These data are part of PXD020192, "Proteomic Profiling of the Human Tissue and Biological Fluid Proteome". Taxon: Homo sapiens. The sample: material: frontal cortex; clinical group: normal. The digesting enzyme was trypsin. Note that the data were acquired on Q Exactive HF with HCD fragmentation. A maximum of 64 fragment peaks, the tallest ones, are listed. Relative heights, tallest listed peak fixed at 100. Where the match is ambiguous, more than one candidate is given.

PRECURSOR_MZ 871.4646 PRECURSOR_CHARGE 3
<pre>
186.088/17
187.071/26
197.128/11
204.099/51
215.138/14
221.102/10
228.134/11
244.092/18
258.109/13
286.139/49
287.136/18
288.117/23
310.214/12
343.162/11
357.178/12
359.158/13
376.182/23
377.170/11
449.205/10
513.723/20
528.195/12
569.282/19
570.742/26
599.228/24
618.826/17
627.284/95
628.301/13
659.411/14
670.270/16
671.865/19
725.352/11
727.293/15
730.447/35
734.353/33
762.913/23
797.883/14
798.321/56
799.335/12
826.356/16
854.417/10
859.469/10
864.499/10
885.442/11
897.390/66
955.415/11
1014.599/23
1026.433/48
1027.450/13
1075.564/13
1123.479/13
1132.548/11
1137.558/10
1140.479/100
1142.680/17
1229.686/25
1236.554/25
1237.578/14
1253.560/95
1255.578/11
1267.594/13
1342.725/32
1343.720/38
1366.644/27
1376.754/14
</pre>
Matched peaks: no assignments
Putative peptide: no reliable match
Neutral mass: 2611.372 Da